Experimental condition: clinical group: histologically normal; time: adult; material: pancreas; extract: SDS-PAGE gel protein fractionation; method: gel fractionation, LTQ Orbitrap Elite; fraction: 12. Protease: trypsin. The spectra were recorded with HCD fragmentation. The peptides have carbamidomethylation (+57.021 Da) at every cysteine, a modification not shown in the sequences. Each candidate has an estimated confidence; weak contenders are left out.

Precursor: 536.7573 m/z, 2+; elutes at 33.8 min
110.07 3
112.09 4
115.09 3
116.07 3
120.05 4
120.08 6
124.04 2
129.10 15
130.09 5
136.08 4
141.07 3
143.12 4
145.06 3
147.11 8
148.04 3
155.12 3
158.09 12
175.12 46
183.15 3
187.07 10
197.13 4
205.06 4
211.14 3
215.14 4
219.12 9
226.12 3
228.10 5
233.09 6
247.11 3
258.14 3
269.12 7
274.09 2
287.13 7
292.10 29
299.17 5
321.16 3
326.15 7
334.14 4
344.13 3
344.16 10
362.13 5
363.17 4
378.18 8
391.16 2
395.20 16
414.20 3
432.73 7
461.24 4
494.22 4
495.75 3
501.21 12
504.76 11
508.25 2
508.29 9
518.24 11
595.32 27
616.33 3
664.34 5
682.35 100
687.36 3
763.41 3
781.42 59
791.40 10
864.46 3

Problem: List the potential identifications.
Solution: SGM[Oxidation]VSSIGYR [confident]

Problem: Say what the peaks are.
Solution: 682.35: y(6), 781.42: y(7), 175.12: y(1), 292.10: b(3), 595.32: y(5), 395.20: y(3), 158.09: y(1)-NH3, 504.76: prec-CH4SO++, 508.29: y(4), 219.12: internal M[Oxidation]V-CO, 378.18: y(3)-NH3, 228.10: b(3)-CH4SO, 664.34: y(6)-H2O, 205.06: internal GM[Oxidation], 334.14: internal M[Oxidation]VS, 363.17: a(4), 136.08: immonium Y, 112.09: immonium R-NH3, 763.41: y(7)-H2O, 864.46: y(8)-CH4SO, 258.14: internal SIG, 414.20: b(5)-CH4SO, 145.06: b(2), 321.16: y(2)-NH3, 247.11: internal M[Oxidation]V, 391.16: b(4), 274.09: b(3)-H2O

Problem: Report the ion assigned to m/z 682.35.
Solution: m/z 682.35 is assigned as y(6), that is, the last 6 residues (SSIGYR), charge 1+.